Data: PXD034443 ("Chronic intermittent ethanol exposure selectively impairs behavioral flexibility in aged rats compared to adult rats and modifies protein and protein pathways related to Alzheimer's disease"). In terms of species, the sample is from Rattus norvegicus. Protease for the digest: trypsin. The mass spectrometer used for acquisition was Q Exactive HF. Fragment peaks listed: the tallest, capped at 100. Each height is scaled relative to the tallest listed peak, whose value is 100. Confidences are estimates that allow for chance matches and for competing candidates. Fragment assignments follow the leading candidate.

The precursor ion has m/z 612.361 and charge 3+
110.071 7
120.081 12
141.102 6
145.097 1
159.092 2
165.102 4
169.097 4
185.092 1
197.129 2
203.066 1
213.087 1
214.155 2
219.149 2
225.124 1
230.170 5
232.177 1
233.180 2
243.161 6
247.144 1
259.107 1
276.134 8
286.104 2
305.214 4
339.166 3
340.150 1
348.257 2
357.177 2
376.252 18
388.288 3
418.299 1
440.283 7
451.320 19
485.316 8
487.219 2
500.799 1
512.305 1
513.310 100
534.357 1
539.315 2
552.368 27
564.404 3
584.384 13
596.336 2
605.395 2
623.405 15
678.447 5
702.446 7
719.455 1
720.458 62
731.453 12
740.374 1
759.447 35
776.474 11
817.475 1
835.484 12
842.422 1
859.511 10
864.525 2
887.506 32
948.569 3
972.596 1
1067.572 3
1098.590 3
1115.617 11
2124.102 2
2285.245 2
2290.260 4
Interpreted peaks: 513.310 b2, 720.458 y4, 759.447 b4, 887.506 b5, 552.368 y2, 451.320 y1, 376.252 b1, 623.405 y3, 584.384 a3, 835.484 y5, 731.453 a4, 120.081 immonium F, 1115.617 b7, 859.511 a5, 276.134 int FQ, 485.316 a2, 702.446 y4-H2O, 110.071 immonium H, 141.102 int PA-CO, 305.214 intact tag, 169.097 int PA, 948.569 y6, 1098.590 b7-NH3, 357.177 int QID, 605.395 y3-H2O, 348.257 a1, 219.149 int VF-CO, 817.475 y5-H2O, 213.087 int DP, 247.144 int VF, 185.092 int DP-CO, 500.799 b6 2+, 534.357 y2-H2O
Possible identities:
  [+304.2071]-AHVFQIDPATK[+304.2071]: firm
PTMs: a TMTpro tag on the N-terminus and a TMTpro tag on K11 | Calculated monoisotopic mass: 1834.0598 Da | Matched intensity: 83% | Protein's organism: Rattus norvegicus | Residues whose order the peaks leave open: V3-F4